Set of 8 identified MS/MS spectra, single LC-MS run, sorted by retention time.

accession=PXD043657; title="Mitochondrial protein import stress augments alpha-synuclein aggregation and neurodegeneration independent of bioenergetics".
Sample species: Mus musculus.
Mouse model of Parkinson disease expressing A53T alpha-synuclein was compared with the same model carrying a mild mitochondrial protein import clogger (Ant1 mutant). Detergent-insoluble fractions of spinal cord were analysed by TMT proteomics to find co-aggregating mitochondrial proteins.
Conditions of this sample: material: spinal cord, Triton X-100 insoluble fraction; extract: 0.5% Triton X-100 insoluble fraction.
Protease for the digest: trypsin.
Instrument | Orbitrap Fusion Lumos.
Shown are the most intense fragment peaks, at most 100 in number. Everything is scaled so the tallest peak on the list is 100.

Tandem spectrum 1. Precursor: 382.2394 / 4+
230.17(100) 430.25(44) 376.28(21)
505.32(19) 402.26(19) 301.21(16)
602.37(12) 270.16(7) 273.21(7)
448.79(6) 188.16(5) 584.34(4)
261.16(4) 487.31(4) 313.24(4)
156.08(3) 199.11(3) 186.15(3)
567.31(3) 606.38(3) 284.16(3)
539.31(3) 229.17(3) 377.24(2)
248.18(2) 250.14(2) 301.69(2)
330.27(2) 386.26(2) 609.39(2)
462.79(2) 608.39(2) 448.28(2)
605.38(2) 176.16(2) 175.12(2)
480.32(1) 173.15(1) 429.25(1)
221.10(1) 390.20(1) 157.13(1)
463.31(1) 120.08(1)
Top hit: (+229.16)-AEHK(+229.16)PEK(+229.16)
Confidence: firm
Modifications: a TMT 6/10/11-plex tag on the N-terminus, a TMT 6/10/11-plex tag on K4 and a TMT 6/10/11-plex tag on K7 | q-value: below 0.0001 | Order taken from the database: none
What each peak is: 230.17 whole tag; 273.21 a1; 284.16 b3²⁺; 301.21 b1; 301.69 y3²⁺; 376.28 y1; 402.26 a2; 430.25 b2; 462.79 b4²⁺; 480.32 y4²⁺; 487.31 y2-H2O; 505.32 y2; 539.31 a3; 567.31 b3; 602.37 y3

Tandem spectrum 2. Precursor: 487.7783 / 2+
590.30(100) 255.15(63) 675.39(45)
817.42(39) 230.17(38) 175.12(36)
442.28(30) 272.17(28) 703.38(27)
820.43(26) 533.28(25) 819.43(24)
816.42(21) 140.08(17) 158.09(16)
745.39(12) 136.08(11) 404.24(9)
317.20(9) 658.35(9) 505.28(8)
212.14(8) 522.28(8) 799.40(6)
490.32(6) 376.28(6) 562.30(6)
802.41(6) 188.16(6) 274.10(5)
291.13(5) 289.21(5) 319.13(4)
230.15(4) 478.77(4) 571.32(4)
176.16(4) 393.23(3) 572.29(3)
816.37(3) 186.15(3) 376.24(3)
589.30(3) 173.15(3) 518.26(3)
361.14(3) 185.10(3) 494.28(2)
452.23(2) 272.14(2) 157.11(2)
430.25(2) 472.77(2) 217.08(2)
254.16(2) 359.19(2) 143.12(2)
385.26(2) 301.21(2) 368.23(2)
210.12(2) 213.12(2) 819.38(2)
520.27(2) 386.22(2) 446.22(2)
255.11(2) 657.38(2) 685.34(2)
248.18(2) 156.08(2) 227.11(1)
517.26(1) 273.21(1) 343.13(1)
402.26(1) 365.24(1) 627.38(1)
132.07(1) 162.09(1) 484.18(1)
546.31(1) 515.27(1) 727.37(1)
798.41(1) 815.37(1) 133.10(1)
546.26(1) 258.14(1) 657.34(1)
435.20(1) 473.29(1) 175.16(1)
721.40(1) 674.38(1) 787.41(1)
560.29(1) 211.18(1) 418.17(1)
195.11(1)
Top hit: (+229.16)-SSEGIPR
Confidence: firm
Modifications: a TMT 6/10/11-plex tag on the N-terminus | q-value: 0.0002 | Order taken from the database: none
What each peak is: 157.11 y1-H2O; 158.09 y1-NH3; 175.12 y1; 217.08 SE internal; 230.17 whole tag; 254.16 y2-H2O; 255.15 y2-NH3; 272.17 y2; 274.10 SEG internal; 289.21 a1; 317.20 b1; 368.23 y3-NH3; 376.24 a2; 385.26 y3; 386.22 b2-H2O; 404.24 b2; 442.28 y4; 478.77 p-H2O²⁺; 505.28 a3; 515.27 b3-H2O; 533.28 b3; 562.30 a4; 571.32 y5; 572.29 b4-H2O; 590.30 b4; 658.35 y6; 675.39 a5; 703.38 b5

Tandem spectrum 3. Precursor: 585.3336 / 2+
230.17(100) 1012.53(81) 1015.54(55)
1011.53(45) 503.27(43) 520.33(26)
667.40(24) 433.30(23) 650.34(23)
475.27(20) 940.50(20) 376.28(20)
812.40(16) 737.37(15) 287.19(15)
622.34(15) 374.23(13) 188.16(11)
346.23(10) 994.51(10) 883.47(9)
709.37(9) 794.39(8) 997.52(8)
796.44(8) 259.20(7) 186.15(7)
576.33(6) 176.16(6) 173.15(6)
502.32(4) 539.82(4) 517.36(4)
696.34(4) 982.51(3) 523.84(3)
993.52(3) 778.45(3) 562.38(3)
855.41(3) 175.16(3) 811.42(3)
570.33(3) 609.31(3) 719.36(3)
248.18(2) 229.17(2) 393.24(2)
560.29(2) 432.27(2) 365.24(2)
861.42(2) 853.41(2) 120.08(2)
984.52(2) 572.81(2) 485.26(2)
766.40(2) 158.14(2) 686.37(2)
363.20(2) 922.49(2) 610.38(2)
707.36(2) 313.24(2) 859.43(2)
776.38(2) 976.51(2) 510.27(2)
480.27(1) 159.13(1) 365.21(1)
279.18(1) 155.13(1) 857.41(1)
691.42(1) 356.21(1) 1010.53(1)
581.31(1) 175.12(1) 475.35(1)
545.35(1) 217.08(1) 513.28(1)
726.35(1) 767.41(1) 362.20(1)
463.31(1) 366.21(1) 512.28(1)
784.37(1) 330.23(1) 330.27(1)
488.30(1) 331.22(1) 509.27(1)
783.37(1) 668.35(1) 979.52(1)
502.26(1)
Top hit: (+229.16)-GSEFSGK(+229.16)
Confidence: firm
Modifications: a TMT 6/10/11-plex tag on the N-terminus and a TMT 6/10/11-plex tag on K7 | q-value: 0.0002 | Order taken from the database: none
What each peak is: 120.08 F immonium; 230.17 whole tag; 259.20 a1; 287.19 b1; 346.23 a2; 356.21 b2-H2O; 374.23 b2; 376.28 y1; 433.30 y2; 475.27 a3; 485.26 b3-H2O; 502.32 y3-H2O; 503.27 b3; 520.33 y3; 576.33 p-H2O²⁺; 622.34 a4; 650.34 b4; 667.40 y4; 709.37 a5; 719.36 b5-H2O; 737.37 b5; 766.40 a6; 776.38 b6-H2O; 794.39 b6; 796.44 y5; 883.47 y6

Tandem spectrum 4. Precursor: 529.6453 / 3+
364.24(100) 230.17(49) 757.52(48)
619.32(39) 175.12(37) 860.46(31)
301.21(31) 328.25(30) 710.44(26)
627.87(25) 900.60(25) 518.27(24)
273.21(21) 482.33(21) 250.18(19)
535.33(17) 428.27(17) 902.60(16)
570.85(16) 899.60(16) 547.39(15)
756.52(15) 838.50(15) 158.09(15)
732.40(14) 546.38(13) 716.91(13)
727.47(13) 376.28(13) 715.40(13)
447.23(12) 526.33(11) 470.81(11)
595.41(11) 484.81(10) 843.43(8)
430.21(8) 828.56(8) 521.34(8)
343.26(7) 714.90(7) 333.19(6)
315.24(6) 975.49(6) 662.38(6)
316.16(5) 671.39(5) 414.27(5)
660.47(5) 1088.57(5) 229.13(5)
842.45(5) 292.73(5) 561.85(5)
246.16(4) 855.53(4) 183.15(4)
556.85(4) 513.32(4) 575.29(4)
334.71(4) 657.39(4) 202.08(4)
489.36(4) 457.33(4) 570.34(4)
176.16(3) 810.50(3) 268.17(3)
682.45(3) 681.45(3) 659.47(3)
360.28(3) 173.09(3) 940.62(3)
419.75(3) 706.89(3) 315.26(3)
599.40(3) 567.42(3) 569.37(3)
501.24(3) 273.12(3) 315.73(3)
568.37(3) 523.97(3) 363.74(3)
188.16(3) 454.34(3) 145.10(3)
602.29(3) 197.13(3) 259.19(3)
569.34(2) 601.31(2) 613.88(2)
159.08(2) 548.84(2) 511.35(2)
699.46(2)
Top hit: (+229.16)-LRLDQLTANSAR
Confidence: firm
Modifications: a TMT 6/10/11-plex tag on the N-terminus | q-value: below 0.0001 | Order taken from the database: none
What each peak is: 145.10 TA-CO internal; 158.09 y1-NH3; 159.08 SA internal; 173.09 TA internal; 175.12 y1; 202.08 NS internal; 229.13 y2-NH3; 230.17 whole tag; 246.16 y2; 250.18 b2²⁺; 273.12 ANS internal; 315.26 a1; 316.16 y3-NH3; 333.19 y3; 343.26 b1; 364.24 b4²⁺; 419.75 b5-NH3²⁺; 428.27 b5²⁺; 430.21 y4-NH3; 447.23 y4; 482.33 b2-NH3; 484.81 b6²⁺; 501.24 y5-NH3; 518.27 y5; 523.97 p-NH3³⁺; 526.33 b7-H2O²⁺; 535.33 b7²⁺; 561.85 b8-H2O²⁺; 570.85 b8²⁺; 595.41 b3-NH3; 601.31 y6-H2O; 602.29 y6-NH3; 619.32 y6; 627.87 b9²⁺; 662.38 b10-H2O²⁺; 671.39 b10²⁺; 710.44 b4-NH3; 727.47 b4; 732.40 y7; 838.50 b5-NH3; 842.45 y8-H2O; 843.43 y8-NH3; 855.53 b5; 860.46 y8; 975.49 y9; 1088.57 y10

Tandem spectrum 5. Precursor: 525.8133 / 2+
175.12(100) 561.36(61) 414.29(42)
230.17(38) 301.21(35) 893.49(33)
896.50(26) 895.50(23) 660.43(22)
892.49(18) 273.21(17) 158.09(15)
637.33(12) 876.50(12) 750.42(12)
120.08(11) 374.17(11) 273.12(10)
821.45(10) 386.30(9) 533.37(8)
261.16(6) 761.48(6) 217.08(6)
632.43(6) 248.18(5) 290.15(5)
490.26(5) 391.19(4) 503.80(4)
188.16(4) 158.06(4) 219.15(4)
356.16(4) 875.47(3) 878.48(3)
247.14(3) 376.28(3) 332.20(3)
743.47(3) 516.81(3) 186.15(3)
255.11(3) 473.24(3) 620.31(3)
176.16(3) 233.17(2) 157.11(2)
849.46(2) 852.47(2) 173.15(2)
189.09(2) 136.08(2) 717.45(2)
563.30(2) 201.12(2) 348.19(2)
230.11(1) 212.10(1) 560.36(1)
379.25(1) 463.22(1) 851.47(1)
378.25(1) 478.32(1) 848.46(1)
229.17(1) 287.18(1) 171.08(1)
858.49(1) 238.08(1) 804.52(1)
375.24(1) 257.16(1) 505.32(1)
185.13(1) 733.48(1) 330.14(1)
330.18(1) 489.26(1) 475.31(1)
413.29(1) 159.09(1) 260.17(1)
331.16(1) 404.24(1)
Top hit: (+229.16)-AIFVTDR
Confidence: firm
Modifications: a TMT 6/10/11-plex tag on the N-terminus | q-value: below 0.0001 | Order taken from the database: none
What each peak is: 120.08 F immonium; 157.11 y1-H2O; 158.09 y1-NH3; 175.12 y1; 189.09 TD-CO internal; 201.12 VT internal; 217.08 TD internal; 219.15 FV-CO internal; 230.17 whole tag; 233.17 IF-CO internal; 247.14 FV internal; 261.16 IF internal; 273.12 y2-NH3; 273.21 a1; 290.15 y2; 301.21 b1; 330.18 FVT-H2O internal; 348.19 FVT internal; 374.17 y3-NH3; 386.30 a2; 391.19 y3; 414.29 b2; 463.22 FVTD internal; 473.24 y4-NH3; 490.26 y4; 516.81 p-H2O²⁺; 533.37 a3; 561.36 b3; 620.31 y5-NH3; 632.43 a4; 637.33 y5; 660.43 b4; 733.48 a5; 743.47 b5-H2O; 750.42 y6; 761.48 b5; 858.49 b6-H2O; 876.50 b6

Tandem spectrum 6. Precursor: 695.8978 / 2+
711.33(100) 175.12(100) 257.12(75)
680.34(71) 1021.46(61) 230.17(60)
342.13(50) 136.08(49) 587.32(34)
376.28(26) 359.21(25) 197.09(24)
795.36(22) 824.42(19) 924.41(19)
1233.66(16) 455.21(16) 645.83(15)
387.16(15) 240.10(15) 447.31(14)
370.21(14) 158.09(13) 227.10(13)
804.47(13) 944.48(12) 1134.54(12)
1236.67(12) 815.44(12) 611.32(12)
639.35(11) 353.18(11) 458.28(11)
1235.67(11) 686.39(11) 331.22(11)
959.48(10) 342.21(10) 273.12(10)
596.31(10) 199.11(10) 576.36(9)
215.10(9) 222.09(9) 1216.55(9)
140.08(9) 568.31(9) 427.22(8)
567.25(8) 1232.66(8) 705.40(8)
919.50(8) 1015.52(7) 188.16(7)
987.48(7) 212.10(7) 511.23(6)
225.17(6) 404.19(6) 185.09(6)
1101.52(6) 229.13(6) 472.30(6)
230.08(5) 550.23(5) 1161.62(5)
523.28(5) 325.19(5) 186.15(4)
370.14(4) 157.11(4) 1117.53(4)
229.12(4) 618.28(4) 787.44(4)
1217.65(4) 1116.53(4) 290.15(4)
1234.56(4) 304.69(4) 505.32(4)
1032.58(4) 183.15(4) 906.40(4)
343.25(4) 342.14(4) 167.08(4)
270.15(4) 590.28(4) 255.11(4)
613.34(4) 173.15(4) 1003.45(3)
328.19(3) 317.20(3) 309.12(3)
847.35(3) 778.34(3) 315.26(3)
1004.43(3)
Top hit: (+229.16)-ELDVEEAK(+229.16)
Confidence: good
Modifications: a TMT 6/10/11-plex tag on the N-terminus and a TMT 6/10/11-plex tag on K8 | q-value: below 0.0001 | Order taken from the database: none
What each peak is: 230.17 whole tag; 331.22 a1; 359.21 b1; 376.28 y1; 447.31 y2; 472.30 b2; 576.36 y3; 587.32 b3; 686.39 b4; 705.40 y4; 787.44 y5-NH3; 804.47 y5; 815.44 b5; 919.50 y6; 944.48 b6; 1015.52 b7; 1032.58 y7

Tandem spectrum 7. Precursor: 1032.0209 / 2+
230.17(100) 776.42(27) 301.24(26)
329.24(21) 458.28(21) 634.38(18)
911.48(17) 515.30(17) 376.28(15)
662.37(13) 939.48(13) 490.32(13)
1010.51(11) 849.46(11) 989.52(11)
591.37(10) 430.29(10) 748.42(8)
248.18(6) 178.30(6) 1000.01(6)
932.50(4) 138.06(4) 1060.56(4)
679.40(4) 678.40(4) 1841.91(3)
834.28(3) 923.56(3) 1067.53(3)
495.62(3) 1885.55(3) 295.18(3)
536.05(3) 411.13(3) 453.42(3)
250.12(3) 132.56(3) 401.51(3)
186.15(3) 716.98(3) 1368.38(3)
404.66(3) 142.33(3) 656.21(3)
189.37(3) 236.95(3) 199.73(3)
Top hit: (+229.16)-VEGFNYAGM(+15.99)GNSTNK(+229.16)
Confidence: firm
Modifications: a TMT 6/10/11-plex tag on the N-terminus, oxidation on M9 and a TMT 6/10/11-plex tag on K15 | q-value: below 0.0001 | Order taken from the database: G10-N11
What each peak is: 230.17 whole tag; 301.24 a1; 329.24 b1; 376.28 y1; 430.29 a2; 458.28 b2; 490.32 y2; 515.30 b3; 591.37 y3; 634.38 a4; 662.37 b4; 678.40 y4; 748.42 a5; 776.42 b5; 849.46 y6; 911.48 a6; 932.50 y7-CH4SO; 939.48 b6; 989.52 y8-CH4SO; 1000.01 p-CH4SO²⁺; 1010.51 b7; 1060.56 y9-CH4SO; 1067.53 b8

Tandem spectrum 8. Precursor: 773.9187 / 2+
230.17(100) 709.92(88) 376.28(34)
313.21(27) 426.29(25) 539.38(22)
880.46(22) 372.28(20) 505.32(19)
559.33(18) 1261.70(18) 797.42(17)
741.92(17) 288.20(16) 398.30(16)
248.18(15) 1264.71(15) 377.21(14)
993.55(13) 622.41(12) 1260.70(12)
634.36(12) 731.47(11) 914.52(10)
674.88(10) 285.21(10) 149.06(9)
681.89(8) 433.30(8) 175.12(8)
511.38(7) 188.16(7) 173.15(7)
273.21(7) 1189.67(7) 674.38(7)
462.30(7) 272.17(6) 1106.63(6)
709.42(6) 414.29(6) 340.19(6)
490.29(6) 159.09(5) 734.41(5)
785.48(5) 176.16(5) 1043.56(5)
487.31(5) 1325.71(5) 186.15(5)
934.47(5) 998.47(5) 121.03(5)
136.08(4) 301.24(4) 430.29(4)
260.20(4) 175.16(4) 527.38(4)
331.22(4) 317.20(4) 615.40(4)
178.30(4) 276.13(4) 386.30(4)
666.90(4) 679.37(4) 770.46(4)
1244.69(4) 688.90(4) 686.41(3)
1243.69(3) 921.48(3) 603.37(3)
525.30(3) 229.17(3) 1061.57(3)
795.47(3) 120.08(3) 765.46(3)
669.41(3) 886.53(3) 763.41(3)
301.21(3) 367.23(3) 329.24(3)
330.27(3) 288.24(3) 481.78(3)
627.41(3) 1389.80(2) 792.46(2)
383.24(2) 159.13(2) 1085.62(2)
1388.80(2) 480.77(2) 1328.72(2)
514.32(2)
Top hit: (+229.16)-M(+15.99)ILM(+15.99)YEEK(+229.16)
Confidence: good
Modifications: a TMT 6/10/11-plex tag on the N-terminus, oxidation on M1, oxidation on M4 and a TMT 6/10/11-plex tag on K8 | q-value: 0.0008 | Order taken from the database: none
What each peak is: 136.08 Y immonium; 230.17 whole tag; 376.28 y1; 377.21 b1; 426.29 b2-CH4SO; 462.30 a2; 487.31 y2-H2O; 490.29 b2; 505.32 y2; 539.38 b3-CH4SO; 603.37 b3; 634.36 y3; 686.41 b4-CH4SO; 741.92 p-CH4SO²⁺; 797.42 y4; 880.46 y5-CH4SO; 993.55 y6-CH4SO; 1106.63 y7-CH4SO